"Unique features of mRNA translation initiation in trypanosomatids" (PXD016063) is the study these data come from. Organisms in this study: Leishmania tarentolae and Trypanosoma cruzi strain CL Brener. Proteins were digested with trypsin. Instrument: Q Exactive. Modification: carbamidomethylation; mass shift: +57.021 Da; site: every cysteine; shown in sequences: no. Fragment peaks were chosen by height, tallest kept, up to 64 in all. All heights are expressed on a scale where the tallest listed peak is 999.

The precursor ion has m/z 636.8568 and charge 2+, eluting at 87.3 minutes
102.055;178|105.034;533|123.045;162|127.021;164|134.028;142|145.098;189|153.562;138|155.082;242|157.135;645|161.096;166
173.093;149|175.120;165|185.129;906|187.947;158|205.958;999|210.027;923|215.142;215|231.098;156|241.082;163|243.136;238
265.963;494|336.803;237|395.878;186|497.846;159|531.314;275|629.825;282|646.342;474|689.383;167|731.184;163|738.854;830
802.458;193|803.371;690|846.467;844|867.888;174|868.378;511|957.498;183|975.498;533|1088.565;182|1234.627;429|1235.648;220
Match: IAIETVDGEVVK (confidence 90%)
Elemental formula: C56H97N13O20; Mass error: +1.4 ppm; Protein's organism: Trypanosoma cruzi; Residues whose order the peaks leave open: I1-A2, T5-V6, G8-K12
Ions assigned: b2 at 185.129; y8 at 846.467; a2 at 157.135; y9 at 975.498; y6 at 646.342; y5 at 531.314; y9-H2O at 957.498; y10 at 1088.565; Imm-E at 102.055